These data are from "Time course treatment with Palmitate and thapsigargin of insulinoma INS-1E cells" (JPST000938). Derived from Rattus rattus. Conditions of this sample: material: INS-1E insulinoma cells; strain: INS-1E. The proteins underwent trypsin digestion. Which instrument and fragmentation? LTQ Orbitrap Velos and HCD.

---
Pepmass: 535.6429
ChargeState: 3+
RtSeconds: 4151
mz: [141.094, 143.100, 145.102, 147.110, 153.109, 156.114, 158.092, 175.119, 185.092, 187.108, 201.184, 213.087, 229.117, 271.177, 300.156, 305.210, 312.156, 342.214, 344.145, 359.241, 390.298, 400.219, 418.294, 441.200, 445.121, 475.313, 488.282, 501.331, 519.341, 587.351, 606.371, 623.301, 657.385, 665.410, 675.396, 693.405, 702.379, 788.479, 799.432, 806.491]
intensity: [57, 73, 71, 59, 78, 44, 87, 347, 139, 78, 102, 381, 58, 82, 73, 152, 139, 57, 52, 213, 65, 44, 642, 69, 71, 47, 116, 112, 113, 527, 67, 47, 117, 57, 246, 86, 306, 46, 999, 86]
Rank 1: (+304.21)-LTSSLPDVEALR, 0.99
Molecular formula: C63[13C]7H121N18[15N]O23 | Explained intensity: 86% | Cleavages seen: 10 of 11 | Precursor neutral mass: 1603.907 Da
Peaks accounted for: 158.09 y1-NH3, 175.12 y1, 185.09 internal PD-CO, 213.09 internal PD, 229.12 internal VE, 271.18 y2-NH3, 300.16 internal VEA, 305.21 whole tag, 312.16 internal PDV, 342.21 y3-NH3, 344.15 internal DVE, 359.24 y3, 390.30 a1, 400.22 y7²⁺, 418.29 b1, 441.20 internal PDVE, 488.28 y4, 501.33 b2-H2O, 519.34 b2, 587.35 y5, 606.37 b3, 665.41 a4, 675.40 b4-H2O, 693.41 b4, 702.38 y6, 788.48 b5-H2O, 799.43 y7, 806.49 b5